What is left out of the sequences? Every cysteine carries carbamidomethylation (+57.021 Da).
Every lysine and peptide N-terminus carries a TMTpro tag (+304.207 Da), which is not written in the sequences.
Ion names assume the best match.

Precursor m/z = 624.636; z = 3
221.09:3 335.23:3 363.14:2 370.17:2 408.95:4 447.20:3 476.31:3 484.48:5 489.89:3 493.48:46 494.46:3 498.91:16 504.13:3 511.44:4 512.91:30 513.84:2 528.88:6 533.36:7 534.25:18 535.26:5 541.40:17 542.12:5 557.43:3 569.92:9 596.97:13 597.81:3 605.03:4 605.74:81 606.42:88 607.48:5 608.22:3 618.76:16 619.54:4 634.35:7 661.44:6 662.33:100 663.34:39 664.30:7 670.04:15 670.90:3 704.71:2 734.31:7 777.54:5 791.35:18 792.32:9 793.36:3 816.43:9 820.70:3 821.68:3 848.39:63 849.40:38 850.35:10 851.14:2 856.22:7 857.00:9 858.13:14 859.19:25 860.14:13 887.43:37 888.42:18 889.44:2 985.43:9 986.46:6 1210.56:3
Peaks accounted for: y5 = 447.20 | b3 = 476.31 | y11++ = 493.48 | b9++ = 512.91 | y12++ = 528.88 | b4 = 533.36 | y6 = 534.25 | y6 M+1 = 535.26 | b10++ = 541.40 | y13++ = 557.43 | b11++ = 569.92 | y14++ = 605.74 | parent-H2O+++ = 618.76 | a5 = 634.35 | b5 = 662.33 | y7 = 663.34 | y7 M+1 = 664.30 | b13++ = 670.04 | y8 = 734.31 | b16++ = 777.54 | y9 = 791.35 | y9 M+1 = 792.32 | b7 = 816.43 | y10 = 848.39 | b8 = 887.43 | b8 M+1 = 888.42 | y11 = 985.43 | y11 M+1 = 986.46 | y14 = 1210.56
Ranked matches: {"GGGGEPGAHGGAESGASGR": "99%"}
Mods: only the fixed ones | Calculated monoisotopic mass: 1870.8843 Da | Intensity explained: 65% | Bonds covered: 13 of 18 | Measured neutral mass: 1870.886 Da | Order not fixed by the main ion series: G1-G3, G15-A16, S17-R19

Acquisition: This sample is of Homo sapiens origin. Sample details: strain: HEK293; material: streptavidin pulldown of cell lysate; extract: biotinylated proteins (BASU proximity labelling, streptavidin enrichment); mixed conditions: ZIKV sfRNA-BoxB or control RNA motif, Zika virus or mock infection. Proteolytic enzyme: trypsin. The mass spectrometer used was Q Exactive HF, with CID as the fragmentation method. Low-resolution MS/MS; allow 0.5 m/z on fragment masses.